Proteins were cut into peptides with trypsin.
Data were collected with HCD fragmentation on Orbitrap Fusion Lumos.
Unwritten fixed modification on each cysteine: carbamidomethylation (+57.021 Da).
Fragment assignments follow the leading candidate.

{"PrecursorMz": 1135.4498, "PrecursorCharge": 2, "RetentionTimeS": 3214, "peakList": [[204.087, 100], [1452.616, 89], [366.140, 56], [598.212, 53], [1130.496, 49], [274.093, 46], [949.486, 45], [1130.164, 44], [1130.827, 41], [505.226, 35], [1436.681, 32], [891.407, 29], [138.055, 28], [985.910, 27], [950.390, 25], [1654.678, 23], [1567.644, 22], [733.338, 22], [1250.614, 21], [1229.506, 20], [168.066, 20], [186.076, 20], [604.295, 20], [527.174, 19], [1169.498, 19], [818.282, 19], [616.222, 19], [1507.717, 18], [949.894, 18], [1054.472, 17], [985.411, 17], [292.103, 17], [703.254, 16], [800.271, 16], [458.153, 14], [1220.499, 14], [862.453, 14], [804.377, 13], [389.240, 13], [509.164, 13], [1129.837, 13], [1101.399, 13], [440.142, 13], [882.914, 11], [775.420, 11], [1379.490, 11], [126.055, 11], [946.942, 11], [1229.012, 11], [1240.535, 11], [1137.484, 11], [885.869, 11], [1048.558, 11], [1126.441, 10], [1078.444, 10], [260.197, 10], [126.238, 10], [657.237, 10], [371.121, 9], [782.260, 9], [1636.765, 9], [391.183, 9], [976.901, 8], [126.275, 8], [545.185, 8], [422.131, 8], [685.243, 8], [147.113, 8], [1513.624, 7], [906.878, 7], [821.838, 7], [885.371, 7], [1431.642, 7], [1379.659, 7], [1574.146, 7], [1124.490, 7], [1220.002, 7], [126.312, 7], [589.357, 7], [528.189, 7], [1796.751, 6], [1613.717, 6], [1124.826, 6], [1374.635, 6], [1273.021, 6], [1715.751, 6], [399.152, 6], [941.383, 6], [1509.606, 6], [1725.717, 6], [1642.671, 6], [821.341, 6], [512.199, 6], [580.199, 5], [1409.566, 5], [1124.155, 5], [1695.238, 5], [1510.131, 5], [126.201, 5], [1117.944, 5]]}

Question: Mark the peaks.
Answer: 147.113 y1 +K | 391.183 y3 +DE | 505.226 y4 +N | 604.295 y5 +V | 733.338 y6 +E | 804.377 y7 +A | 891.407 y8 +S | 1054.472 y9 +Y | 1169.498 y10 +D | 1240.535 y11 +A | 1452.616 y13 +PD | 1567.644 y14 +D | 1654.678 y15 +S | 1725.717 y16 +A | 906.878 y17++ +S | 950.390 y18++ +S | 371.121 b4 | 458.153 b5 +S | 545.185 b6 +S | 616.222 b7 +A | 703.254 b8 +S | 818.282 b9 +D | 1101.399 b12 +PDA | 1379.490 b14 +DY | 941.383 y18-H2O++ | 440.142 b5-H2O | 527.174 b6-H2O | 598.212 b7-H2O | 685.243 b8-H2O | 800.271 b9-H2O | 1126.441 prec-H2O++ | 399.152 int DPDA

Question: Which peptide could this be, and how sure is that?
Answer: (pyro)-QDGSSSASDPDADYSAEVNDEK (secure, 99%)
Further peaks fit a co-eluting peptide: GQDNQDSSHQESSLQQEAGEDSVSSGETVELK (3+), giving 260.197 y2 | 389.240 y3 | 589.357 y5 | 775.420 y7 | 862.453 y8 | 949.486 y9 | 1048.558 y10 | 1250.614 y12 | 1379.659 y13 | 1436.681 y14 | 1507.717 y15 | 1513.624 b14 | 1636.765 y16